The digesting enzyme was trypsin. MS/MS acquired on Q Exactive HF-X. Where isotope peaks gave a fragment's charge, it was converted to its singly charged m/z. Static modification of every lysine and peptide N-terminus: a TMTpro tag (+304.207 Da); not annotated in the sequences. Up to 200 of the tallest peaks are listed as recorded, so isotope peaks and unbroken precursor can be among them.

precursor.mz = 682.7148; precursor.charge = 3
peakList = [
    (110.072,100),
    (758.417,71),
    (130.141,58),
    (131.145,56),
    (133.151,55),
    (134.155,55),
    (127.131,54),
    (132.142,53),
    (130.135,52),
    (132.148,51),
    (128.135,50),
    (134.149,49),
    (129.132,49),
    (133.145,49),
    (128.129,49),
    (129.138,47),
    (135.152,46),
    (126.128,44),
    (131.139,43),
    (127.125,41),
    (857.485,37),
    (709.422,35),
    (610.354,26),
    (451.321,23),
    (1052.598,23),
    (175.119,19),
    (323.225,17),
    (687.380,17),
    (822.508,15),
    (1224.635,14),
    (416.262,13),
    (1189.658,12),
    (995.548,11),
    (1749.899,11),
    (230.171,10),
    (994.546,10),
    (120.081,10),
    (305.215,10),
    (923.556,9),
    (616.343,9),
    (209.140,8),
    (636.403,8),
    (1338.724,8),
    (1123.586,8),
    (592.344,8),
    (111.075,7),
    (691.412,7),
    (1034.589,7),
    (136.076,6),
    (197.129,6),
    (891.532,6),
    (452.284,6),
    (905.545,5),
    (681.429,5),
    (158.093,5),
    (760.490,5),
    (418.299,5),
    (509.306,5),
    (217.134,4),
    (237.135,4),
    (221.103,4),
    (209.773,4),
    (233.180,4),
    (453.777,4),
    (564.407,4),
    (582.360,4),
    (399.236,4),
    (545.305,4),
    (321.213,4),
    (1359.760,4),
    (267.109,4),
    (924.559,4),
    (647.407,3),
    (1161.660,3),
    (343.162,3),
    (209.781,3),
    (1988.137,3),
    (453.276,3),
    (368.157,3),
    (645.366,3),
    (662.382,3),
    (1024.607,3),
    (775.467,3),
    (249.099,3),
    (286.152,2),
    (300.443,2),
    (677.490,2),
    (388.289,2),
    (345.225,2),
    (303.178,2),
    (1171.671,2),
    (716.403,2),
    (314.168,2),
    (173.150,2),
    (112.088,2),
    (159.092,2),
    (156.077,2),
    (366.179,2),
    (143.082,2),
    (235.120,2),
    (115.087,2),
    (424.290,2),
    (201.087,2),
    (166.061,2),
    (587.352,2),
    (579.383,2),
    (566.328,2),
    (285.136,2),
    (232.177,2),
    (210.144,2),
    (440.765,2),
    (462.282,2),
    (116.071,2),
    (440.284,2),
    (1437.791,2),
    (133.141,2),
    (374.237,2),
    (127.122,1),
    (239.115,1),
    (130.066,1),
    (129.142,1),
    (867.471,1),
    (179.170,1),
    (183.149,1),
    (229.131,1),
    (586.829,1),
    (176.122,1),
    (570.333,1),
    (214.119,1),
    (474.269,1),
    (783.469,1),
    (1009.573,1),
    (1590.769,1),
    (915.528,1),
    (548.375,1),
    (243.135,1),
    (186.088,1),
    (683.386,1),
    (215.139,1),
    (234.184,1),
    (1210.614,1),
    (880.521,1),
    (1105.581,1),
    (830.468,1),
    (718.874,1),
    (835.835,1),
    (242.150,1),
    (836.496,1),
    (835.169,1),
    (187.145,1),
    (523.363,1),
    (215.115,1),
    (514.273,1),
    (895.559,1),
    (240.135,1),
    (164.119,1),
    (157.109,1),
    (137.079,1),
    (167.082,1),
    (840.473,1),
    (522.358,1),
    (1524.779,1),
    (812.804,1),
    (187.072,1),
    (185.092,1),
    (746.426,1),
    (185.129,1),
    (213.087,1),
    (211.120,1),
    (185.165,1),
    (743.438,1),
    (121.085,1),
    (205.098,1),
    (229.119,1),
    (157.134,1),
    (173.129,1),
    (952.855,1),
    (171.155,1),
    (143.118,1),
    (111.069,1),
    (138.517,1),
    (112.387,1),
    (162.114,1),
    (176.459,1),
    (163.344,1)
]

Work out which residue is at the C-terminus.
That is arginine (R).

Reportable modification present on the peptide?
Nope.

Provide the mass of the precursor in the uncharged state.
M = (m/z − 1.00728) × 3 = 2045.123 Da.

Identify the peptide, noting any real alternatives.
FGTVLTEHVAAAELGAR
Confidence in the match: almost certain

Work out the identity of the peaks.
175.119 [y1]; 303.178 [y3]; 416.262 [y4]; 545.305 [y5]; 616.343 [y6]; 687.380 [y7]; 758.417 [y8]; 857.485 [y9]; 994.546 [y10]; 1123.586 [y11]; 1224.635 [y12]; 452.284 [b1]; 509.306 [b2]; 610.354 [b3]; 709.422 [b4]; 822.508 [b5]; 923.556 [b6]; 1052.598 [b7]; 1189.658 [b8]; 1359.760 [b10]; 157.109 [y1-H2O]; 158.093 [y1-NH3]; 229.131 [y2-NH3]; 286.152 [y3-NH3]; 399.236 [y4-NH3]; 1105.581 [y11-H2O]; 592.344 [b3-H2O]; 691.412 [b4-H2O]; 905.545 [b6-H2O]; 1034.589 [b7-H2O]; 424.290 [a1]; 582.360 [a3]; 681.429 [a4]; 895.559 [a6]; 1024.607 [a7]; 1161.660 [a8]; 115.087 [AA-CO internal]; 143.082 [AA internal]; 187.145 [LT-CO internal]; 197.129 [LT-H2O internal]; 201.087 [AE internal]; 209.140 [HV-CO internal]; 214.119 [AAA internal]; 215.139 [LT internal]; 237.135 [HV internal]; 239.115 [EH-CO internal]; 242.150 [VAA internal]; 243.135 [EL internal]; 249.099 [EH-H2O internal]; 267.109 [EH internal]; 343.162 [AAAE internal]; 366.179 [EHV internal]; 368.157 [TEH internal]; 110.072 [Imm-H]; 112.088 [Imm-R-NH3]; 120.081 [Imm-F]; 305.215 [tag ion]; 126.128 [tag reporter]; 127.122 [tag reporter]; 127.125 [tag reporter]; 127.131 [tag reporter]; 128.129 [tag reporter]; 128.135 [tag reporter]; 129.132 [tag reporter]; 129.138 [tag reporter]; 129.142 [tag reporter]; 130.135 [tag reporter]; 130.141 [tag reporter]; 131.139 [tag reporter]; 131.145 [tag reporter]; 132.142 [tag reporter]; 132.148 [tag reporter]; 133.141 [tag reporter]; 133.145 [tag reporter]; 133.151 [tag reporter]; 134.149 [tag reporter]; 134.155 [tag reporter]; 135.152 [tag reporter]; 111.075 [Imm-H isotope]; 121.085 [Imm-F isotope]; 176.122 [y1 isotope]; 210.144 [HV-CO internal isotope]; 924.559 [b6 isotope]; 995.548 [y10 isotope]